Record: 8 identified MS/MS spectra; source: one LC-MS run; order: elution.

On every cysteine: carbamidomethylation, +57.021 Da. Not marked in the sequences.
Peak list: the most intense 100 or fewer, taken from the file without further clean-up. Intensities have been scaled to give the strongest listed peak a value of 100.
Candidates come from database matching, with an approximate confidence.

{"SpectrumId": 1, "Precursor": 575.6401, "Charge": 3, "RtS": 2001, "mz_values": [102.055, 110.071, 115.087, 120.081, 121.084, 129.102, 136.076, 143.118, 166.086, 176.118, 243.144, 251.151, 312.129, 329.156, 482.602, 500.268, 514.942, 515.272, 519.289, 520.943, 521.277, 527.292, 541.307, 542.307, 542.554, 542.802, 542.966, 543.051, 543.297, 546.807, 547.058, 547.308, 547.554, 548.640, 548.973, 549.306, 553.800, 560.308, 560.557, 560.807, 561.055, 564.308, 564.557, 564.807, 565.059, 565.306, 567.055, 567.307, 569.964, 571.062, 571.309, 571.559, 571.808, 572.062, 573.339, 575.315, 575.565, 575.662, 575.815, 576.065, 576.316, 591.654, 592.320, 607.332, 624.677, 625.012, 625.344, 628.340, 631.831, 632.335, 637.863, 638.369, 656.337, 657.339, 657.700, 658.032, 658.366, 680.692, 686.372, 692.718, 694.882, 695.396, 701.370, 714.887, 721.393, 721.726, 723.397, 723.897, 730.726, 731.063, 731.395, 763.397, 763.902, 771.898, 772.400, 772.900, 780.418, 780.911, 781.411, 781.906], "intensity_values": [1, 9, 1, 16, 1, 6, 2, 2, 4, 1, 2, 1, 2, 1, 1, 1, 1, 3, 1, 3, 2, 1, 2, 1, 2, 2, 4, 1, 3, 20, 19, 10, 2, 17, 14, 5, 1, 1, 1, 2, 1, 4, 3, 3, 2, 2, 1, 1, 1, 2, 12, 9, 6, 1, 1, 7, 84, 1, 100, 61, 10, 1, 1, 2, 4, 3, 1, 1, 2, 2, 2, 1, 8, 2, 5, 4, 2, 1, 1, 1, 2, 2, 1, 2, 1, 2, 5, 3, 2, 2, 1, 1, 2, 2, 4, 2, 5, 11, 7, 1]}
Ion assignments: 166.09 = y(1), 329.16 = b(3), 573.34 = b(10)^2+, 637.86 = b(11)^2+, 694.88 = b(12)^2+, 723.40 = b(13)^2+, 780.42 = b(14)^2+, 312.13 = b(3)-NH3, 686.37 = b(12)-NH3^2+, 714.89 = b(13)-NH3^2+, 771.90 = b(14)-NH3^2+, 569.96 = precursor-NH3^3+, 102.06 = immonium E, 120.08 = immonium F, 136.08 = immonium Y, 121.08 = immonium F M+1, 638.37 = b(11)^2+ M+1, 723.90 = b(13)^2+ M+1, 772.40 = b(14)-NH3^2+ M+1, 772.90 = b(14)-NH3^2+ M+2
Likeliest peptide: DGRKIKVKGYENGNF
Estimated confidence: fairly high
Runners-up: -

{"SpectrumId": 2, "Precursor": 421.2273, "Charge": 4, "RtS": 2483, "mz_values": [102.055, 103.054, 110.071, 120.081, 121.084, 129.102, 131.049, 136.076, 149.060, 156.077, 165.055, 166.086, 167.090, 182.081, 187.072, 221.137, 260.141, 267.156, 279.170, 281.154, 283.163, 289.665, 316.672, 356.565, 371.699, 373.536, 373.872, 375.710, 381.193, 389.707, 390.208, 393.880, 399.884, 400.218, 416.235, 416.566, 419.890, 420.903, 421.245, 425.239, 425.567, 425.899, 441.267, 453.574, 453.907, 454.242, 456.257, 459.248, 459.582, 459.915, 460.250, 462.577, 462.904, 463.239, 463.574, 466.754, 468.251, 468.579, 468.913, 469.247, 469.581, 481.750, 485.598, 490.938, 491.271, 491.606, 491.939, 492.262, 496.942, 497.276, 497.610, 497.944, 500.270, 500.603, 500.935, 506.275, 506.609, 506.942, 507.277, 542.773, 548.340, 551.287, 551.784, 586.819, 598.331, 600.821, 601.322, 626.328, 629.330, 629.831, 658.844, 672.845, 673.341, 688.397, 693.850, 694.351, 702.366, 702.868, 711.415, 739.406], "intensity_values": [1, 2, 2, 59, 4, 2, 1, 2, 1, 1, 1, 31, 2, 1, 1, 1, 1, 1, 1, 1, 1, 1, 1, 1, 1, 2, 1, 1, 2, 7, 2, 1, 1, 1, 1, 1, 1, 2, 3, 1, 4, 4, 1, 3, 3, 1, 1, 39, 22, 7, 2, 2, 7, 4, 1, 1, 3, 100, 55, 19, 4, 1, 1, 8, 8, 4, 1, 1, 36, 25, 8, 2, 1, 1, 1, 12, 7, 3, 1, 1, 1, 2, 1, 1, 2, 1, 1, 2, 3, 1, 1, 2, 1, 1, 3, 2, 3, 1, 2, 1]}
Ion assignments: 166.09 = y(1), 279.17 = y(2), 441.27 = b(3), 221.14 = b(3)^2+, 289.67 = b(4)^2+, 389.71 = b(6)^2+, 260.14 = b(6)^3+, 481.75 = b(8)^2+, 373.54 = b(9)^3+, 425.57 = b(11)^3+, 702.37 = b(12)^2+, 468.58 = b(12)^3+, 506.28 = b(13)^3+, 267.16 = b(2)-H2O, 281.15 = b(4)-NH3^2+, 316.67 = b(5)-NH3^2+, 381.19 = b(6)-NH3^2+, 551.29 = b(9)-NH3^2+, 600.82 = b(10)-NH3^2+, 629.33 = b(11)-NH3^2+, 693.85 = b(12)-NH3^2+, 187.07 = internal GE, 626.33 = internal PSRVGE, 102.06 = immonium E, 110.07 = immonium H, 120.08 = immonium F, 121.08 = immonium F M+1, 167.09 = y(1) M+1, 373.87 = b(9)^3+ M+1, 390.21 = b(6)^2+ M+1, 425.90 = b(11)^3+ M+1, 468.91 = b(12)^3+ M+1, 469.25 = b(12)^3+ M+2, 469.58 = b(12)^3+ M+3, 506.61 = b(13)^3+ M+1, 506.94 = b(13)^3+ M+2, 507.28 = b(13)^3+ M+3, 551.78 = b(9)-NH3^2+ M+1, 601.32 = b(10)-NH3^2+ M+1, 629.83 = b(11)-NH3^2+ M+1, 694.35 = b(12)-NH3^2+ M+1, 702.87 = b(12)^2+ M+1
Likeliest peptide: RQRHAEPSRVGELF
Estimated confidence: fairly high
Runners-up: -

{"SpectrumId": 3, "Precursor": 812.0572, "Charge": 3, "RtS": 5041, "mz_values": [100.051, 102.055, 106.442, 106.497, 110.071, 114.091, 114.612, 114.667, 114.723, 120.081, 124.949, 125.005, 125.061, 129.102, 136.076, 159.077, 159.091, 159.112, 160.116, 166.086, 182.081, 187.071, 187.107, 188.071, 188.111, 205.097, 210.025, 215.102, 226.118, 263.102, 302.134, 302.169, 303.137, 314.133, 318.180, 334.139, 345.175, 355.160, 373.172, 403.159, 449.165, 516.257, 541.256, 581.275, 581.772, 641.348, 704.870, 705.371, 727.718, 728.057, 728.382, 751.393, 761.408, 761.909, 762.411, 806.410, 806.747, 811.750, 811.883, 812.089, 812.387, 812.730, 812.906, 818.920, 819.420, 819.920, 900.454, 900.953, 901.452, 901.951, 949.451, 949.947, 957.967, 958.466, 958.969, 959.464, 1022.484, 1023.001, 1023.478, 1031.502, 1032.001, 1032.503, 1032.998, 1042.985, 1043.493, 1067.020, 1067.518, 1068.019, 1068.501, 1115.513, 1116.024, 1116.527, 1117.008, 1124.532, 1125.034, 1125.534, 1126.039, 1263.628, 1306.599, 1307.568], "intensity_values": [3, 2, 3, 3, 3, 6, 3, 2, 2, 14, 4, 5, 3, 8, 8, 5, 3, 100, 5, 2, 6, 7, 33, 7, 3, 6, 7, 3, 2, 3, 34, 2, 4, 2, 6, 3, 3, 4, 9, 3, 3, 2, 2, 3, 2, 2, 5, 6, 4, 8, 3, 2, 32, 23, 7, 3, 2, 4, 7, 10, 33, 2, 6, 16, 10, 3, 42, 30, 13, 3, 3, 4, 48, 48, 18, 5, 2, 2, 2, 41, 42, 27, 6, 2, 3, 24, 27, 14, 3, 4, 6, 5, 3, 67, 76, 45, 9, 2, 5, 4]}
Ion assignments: 182.08 = y(1), 704.87 = y(12)^2+, 761.41 = y(13)^2+, 818.92 = y(14)^2+, 900.45 = y(15)^2+, 957.97 = y(16)^2+, 1031.50 = y(17)^2+, 1067.02 = y(18)^2+, 1124.53 = y(19)^2+, 187.11 = b(2), 302.13 = b(3), 373.17 = b(4), 949.45 = y(16)-NH3^2+, 1116.02 = y(19)-NH3^2+, 355.16 = b(4)-H2O, 1068.50 = b(19)-H2O^2+, 159.11 = a(2), 345.18 = a(4), 159.08 = internal TG, 187.07 = internal DA, 215.10 = internal VD, 263.10 = internal FD, 334.14 = internal DAF, 449.17 = internal DAFD, 120.08 = immonium F, 136.08 = immonium Y, 160.12 = a(2) M+1, 188.11 = b(2) M+1, 303.14 = b(3) M+1, 705.37 = y(12)^2+ M+1, 761.91 = y(13)^2+ M+1, 762.41 = y(13)^2+ M+2, 819.42 = y(14)^2+ M+1, 819.92 = y(14)^2+ M+2, 900.95 = y(15)^2+ M+1, 901.45 = y(15)^2+ M+2, 901.95 = y(15)^2+ M+3, 949.95 = y(16)-NH3^2+ M+1, 958.47 = y(16)^2+ M+1, 958.97 = y(16)^2+ M+2, 959.46 = y(16)^2+ M+3, 1032.00 = y(17)^2+ M+1, 1032.50 = y(17)^2+ M+2, 1033.00 = y(17)^2+ M+3, 1067.52 = y(18)^2+ M+1, 1068.02 = y(18)^2+ M+2, 1116.53 = y(19)-NH3^2+ M+1, 1125.03 = y(19)^2+ M+1, 1125.53 = y(19)^2+ M+2, 1126.04 = y(19)^2+ M+3
Likeliest peptide: SVDAFDYDLQTGQISNRRSVY
Estimated confidence: high
Runners-up: -

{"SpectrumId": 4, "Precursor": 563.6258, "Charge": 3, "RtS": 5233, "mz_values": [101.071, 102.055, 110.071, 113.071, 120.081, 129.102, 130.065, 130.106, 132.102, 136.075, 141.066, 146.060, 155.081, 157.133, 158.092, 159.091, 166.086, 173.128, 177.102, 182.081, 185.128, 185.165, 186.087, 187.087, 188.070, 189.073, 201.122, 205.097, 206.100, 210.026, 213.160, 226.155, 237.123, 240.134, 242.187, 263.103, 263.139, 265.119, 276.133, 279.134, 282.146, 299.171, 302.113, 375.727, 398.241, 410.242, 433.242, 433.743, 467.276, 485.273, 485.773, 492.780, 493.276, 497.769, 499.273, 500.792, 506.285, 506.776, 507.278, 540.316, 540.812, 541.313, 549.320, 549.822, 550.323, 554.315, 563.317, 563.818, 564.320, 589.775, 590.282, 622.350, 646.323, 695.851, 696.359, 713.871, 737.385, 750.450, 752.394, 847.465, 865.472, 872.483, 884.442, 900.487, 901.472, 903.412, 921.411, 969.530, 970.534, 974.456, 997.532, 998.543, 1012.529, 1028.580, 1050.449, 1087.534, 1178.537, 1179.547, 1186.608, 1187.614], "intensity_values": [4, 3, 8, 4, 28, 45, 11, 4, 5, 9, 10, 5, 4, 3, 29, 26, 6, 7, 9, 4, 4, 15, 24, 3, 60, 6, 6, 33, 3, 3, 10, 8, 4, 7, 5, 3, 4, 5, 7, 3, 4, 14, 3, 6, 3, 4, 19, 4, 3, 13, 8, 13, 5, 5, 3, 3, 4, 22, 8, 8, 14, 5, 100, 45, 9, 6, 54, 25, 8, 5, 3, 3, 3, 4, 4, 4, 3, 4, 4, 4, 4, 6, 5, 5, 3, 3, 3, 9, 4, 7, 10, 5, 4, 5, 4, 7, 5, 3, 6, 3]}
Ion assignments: 205.10 = y(1), 276.13 = y(2), 921.41 = y(7), 1050.45 = y(8), 1178.54 = y(9), 589.78 = y(9)^2+, 646.32 = y(10)^2+, 695.85 = y(11)^2+, 752.39 = y(12)^2+, 186.09 = b(2), 299.17 = b(3), 398.24 = b(4), 187.09 = y(1)-H2O, 282.15 = b(3)-NH3, 750.45 = b(7)-H2O, 375.73 = b(7)-H2O^2+, 158.09 = a(2), 102.06 = immonium E, 159.09 = immonium W, 206.10 = y(1) M+1, 590.28 = y(9)^2+ M+1, 696.36 = y(11)^2+ M+1, 1179.55 = y(9) M+1
Likeliest peptide: NAIVIKETKDWDAW
Estimated confidence: high
Runners-up: -

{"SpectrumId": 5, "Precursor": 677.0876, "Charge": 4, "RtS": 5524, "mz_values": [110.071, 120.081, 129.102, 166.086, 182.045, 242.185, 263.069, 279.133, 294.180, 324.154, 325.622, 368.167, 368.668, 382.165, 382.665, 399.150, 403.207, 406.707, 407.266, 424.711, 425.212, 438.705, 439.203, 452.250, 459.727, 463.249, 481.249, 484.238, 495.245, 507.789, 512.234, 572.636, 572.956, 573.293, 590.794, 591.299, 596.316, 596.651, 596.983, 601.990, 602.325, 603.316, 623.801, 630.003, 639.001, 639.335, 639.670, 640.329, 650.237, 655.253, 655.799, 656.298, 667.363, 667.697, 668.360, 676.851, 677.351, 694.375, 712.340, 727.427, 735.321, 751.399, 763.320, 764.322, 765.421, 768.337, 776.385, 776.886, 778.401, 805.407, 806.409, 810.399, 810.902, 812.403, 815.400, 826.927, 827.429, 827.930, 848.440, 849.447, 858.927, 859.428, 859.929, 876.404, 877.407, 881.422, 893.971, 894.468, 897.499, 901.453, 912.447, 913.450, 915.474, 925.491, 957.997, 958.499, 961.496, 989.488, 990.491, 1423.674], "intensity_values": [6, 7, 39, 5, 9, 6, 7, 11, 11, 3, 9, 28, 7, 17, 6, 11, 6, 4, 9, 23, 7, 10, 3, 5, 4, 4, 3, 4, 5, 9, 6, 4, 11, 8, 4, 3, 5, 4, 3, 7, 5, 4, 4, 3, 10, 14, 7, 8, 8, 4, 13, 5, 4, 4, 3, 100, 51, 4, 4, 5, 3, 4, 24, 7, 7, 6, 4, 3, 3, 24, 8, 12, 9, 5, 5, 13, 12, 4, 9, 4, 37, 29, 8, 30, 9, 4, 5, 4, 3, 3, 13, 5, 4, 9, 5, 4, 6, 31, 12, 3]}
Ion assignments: 166.09 = y(1), 294.18 = y(2), 407.27 = y(3), 805.41 = y(7), 403.21 = y(7)^2+, 810.40 = y(14)^2+, 858.93 = y(15)^2+, 572.96 = y(15)^3+, 915.47 = y(16)^2+, 263.07 = b(2), 650.24 = b(5), 325.62 = b(5)^2+, 763.32 = b(6), 382.17 = b(6)^2+, 876.40 = b(7), 438.71 = b(7)^2+, 989.49 = b(8), 495.25 = b(8)^2+, 778.40 = y(14)-CH4SO^2+, 826.93 = y(15)-CH4SO^2+, 812.40 = b(7)-CH4SO, 925.49 = b(8)-CH4SO, 776.39 = b(13)-H2O^2+, 735.32 = a(6), 961.50 = a(8), 324.15 = internal PPE, 399.15 = internal PGED, 452.25 = internal PPEK, 484.24 = internal PEKE, 512.23 = internal PGEDL, 640.33 = internal PGEDLK, 668.36 = internal PEKELA, 694.38 = internal PPEKEL, 120.08 = immonium F, 382.67 = b(6)^2+ M+1, 439.20 = b(7)^2+ M+1, 573.29 = y(15)^3+ M+1, 764.32 = b(6) M+1, 776.89 = b(13)-H2O^2+ M+1, 806.41 = y(7) M+1, 810.90 = y(14)^2+ M+1, 827.43 = y(15)-CH4SO^2+ M+1, 827.93 = y(15)-CH4SO^2+ M+2, 859.43 = y(15)^2+ M+1, 859.93 = y(15)^2+ M+2, 877.41 = b(7) M+1, 990.49 = b(8) M+1
Likeliest peptide: DM[Oxidation]ACRIILPPEKELAM[Oxidation]PGEDLKF
Estimated confidence: high
Runners-up: -

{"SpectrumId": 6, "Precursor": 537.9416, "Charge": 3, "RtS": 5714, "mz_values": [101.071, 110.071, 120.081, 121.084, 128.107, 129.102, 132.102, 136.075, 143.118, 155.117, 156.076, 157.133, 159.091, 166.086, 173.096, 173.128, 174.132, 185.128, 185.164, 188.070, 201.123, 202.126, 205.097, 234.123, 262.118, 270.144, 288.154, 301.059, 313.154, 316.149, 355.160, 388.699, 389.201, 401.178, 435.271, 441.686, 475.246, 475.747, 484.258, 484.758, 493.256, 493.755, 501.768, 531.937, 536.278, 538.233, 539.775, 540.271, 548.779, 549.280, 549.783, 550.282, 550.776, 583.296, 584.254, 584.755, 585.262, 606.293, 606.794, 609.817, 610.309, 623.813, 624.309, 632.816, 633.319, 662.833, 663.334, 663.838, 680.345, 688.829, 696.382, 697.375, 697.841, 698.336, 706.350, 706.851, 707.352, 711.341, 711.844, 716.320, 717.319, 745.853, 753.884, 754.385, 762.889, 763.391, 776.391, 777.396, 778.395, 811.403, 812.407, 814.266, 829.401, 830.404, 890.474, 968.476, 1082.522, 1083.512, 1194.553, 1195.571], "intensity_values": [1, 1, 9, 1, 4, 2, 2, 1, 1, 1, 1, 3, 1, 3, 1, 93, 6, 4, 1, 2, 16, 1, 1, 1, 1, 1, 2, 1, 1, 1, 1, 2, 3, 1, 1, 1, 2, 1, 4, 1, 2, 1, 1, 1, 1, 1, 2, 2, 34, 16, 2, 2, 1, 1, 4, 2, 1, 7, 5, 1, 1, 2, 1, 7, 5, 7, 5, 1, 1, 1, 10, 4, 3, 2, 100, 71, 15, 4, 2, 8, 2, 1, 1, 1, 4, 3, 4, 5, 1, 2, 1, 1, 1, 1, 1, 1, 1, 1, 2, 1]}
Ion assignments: 166.09 = y(1), 313.15 = y(2), 583.30 = y(4), 696.38 = y(5), 811.40 = y(6), 484.26 = y(7)^2+, 548.78 = y(8)^2+, 606.29 = y(9)^2+, 662.83 = y(10)^2+, 706.35 = y(11)^2+, 762.89 = y(12)^2+, 201.12 = b(2), 288.15 = b(3), 539.78 = y(8)-H2O^2+, 1194.55 = y(9)-NH3, 697.84 = y(11)-NH3^2+, 753.88 = y(12)-H2O^2+, 754.39 = y(12)-NH3^2+, 270.14 = b(3)-H2O, 173.13 = a(2), 531.94 = precursor-H2O^3+, 234.12 = internal NF-CO, 262.12 = internal NF, 316.15 = internal SID, 401.18 = internal DER, 120.08 = immonium F, 121.08 = immonium F M+1, 174.13 = a(2) M+1, 202.13 = b(2) M+1, 484.76 = y(7)^2+ M+1, 549.28 = y(8)^2+ M+1, 549.78 = y(8)^2+ M+2, 550.28 = y(8)^2+ M+3, 606.79 = y(9)^2+ M+1, 663.33 = y(10)^2+ M+1, 663.84 = y(10)^2+ M+2, 698.34 = y(11)-NH3^2+ M+1, 706.85 = y(11)^2+ M+1, 707.35 = y(11)^2+ M+2, 763.39 = y(12)^2+ M+1, 812.41 = y(6) M+1
Likeliest peptide: SLSIDERDLRNFF
Estimated confidence: high
Runners-up: -

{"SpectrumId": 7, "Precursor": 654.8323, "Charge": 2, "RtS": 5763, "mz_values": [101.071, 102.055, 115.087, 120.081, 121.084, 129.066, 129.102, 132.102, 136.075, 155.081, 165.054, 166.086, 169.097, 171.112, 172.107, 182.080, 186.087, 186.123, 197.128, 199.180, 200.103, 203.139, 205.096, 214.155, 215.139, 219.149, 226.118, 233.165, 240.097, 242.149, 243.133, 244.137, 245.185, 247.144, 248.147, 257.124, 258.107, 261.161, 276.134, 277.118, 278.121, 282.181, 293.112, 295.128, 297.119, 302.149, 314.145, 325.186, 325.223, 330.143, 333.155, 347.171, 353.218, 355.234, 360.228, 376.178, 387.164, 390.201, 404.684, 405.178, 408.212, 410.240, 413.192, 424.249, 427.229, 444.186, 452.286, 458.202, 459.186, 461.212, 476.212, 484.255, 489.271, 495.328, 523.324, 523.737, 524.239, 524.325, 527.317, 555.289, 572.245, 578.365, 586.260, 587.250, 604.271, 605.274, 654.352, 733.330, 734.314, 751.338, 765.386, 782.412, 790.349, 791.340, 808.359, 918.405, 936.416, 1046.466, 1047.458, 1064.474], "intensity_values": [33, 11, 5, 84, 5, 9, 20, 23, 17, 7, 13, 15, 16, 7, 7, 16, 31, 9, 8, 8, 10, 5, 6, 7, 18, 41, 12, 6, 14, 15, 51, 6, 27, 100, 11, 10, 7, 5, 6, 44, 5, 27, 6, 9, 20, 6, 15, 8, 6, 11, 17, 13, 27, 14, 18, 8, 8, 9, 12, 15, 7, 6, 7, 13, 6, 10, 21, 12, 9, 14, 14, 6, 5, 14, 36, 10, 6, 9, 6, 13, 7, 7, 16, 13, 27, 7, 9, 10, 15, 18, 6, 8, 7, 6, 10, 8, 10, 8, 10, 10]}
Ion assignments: 132.10 = y(1), 245.19 = y(2), 200.10 = b(2), 347.17 = b(3), 476.21 = b(4), 604.27 = b(5), 751.34 = b(6), 808.36 = b(7), 936.42 = b(8), 1064.47 = b(9), 355.23 = y(3)-H2O, 330.14 = b(3)-NH3, 458.20 = b(4)-H2O, 459.19 = b(4)-NH3, 586.26 = b(5)-H2O, 587.25 = b(5)-NH3, 733.33 = b(6)-H2O, 734.31 = b(6)-NH3, 790.35 = b(7)-H2O, 791.34 = b(7)-NH3, 918.41 = b(8)-H2O, 1046.47 = b(9)-H2O, 1047.46 = b(9)-NH3, 101.07 = a(1), 172.11 = a(2), 314.15 = internal GQQ, 333.16 = internal QFG, 387.16 = internal FEQ-H2O, 405.18 = internal FEQ, 427.23 = internal GQQL, 461.21 = internal QFGQ, 102.06 = immonium E, 120.08 = immonium F, 121.08 = immonium F M+1, 605.27 = b(5) M+1
Likeliest peptide: QAFEQFGQQLL
Estimated confidence: high
Runners-up: -

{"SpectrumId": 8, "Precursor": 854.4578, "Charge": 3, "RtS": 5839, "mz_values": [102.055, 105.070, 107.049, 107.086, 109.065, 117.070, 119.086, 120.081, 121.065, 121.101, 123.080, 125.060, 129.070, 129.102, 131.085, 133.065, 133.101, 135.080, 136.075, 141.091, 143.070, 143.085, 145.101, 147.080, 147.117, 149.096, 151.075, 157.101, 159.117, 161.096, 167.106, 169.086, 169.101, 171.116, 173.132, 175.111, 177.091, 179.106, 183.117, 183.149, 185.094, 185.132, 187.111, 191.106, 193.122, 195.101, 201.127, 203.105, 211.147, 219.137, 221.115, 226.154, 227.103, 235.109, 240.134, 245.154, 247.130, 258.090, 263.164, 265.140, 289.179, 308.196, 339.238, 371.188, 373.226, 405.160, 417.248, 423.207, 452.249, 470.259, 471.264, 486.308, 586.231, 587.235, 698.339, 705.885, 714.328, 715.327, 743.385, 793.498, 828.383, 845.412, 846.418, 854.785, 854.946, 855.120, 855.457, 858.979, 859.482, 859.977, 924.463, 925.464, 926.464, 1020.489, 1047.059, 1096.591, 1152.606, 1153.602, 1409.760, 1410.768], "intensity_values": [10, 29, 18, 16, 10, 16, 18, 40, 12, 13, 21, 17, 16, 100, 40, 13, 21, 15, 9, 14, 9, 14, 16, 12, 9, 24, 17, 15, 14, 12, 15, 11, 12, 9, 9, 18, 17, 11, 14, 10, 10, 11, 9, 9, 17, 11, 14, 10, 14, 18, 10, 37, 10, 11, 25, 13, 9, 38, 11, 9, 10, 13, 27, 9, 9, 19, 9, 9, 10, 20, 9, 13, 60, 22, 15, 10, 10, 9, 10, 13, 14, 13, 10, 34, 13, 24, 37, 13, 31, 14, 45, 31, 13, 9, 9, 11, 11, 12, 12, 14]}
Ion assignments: 586.23 = y(4), 714.33 = y(5), 924.46 = y(7), 1409.76 = y(11), 858.98 = y(14)^2+, 371.19 = b(3), 470.26 = b(4), 698.34 = b(6), 845.41 = b(7), 423.21 = b(7)^2+, 1152.61 = b(10), 452.25 = b(4)-H2O, 828.38 = b(7)-NH3, 308.20 = internal PPL, 339.24 = internal LPK, 405.16 = internal PCF, 486.31 = internal LPKF, 743.39 = internal PLKPCF, 102.06 = immonium E, 120.08 = immonium F, 136.08 = immonium Y, 471.26 = b(4) M+1, 587.24 = y(4) M+1, 846.42 = b(7) M+1, 925.46 = y(7) M+1, 926.46 = y(7) M+2, 1153.60 = b(10) M+1, 1410.77 = y(11) M+1
Likeliest peptide: [Acetyl]-AEKVNNFPPLPKFIPLKPCFY
Estimated confidence: fairly high
Runners-up: -

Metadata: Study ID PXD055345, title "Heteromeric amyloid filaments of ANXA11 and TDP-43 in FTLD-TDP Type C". Species sampled: Homo sapiens. Sarkosyl-insoluble filaments, HFIP disassembly, urea, reduction/alkylation, chymotrypsin digestion, STAGE-tip fractionation (5-60% MeCN), nanoLC C18, Q Exactive Plus, DDA top15. Sample conditions: material: prefrontal cortex, sarkosyl-insoluble filament extract; clinical group: FTLD-TDP type C; extract: sarkosyl-insoluble, chymotrypsin digest; fraction: 4. Proteolytic enzyme: chymotrypsin. Recorded with HCD fragmentation (instrument: Q Exactive Plus).